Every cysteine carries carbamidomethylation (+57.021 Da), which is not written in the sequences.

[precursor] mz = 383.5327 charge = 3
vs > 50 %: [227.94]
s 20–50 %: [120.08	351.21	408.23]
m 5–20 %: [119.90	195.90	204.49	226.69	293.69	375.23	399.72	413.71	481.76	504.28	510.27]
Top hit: EGFNDVVRGR (prob. 99%)
Elemental formula: C48H77N17O16
Precursor mass error: +2.5 ppm
Explained intensity: 45%
Bond coverage: 5 of 9
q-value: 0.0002
Neutral mass: 1147.576 Da
Annotation: 120.08 [imm. F]; 408.23 [y7(2+)]; 351.21 [y6(2+)]; 399.72 [y7-NH3(2+)]; 510.27 [y9(2+)]; 293.69 [y5(2+)]; 481.76 [y8(2+)]

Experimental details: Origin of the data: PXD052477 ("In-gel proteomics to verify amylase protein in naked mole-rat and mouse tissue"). The study covers Mus musculus and Heterocephalus glaber. The sample: extract: in-gel tryptic digest. Digestion enzyme: trypsin. Fragmentation: HCD; instrument: Orbitrap Exploris 480.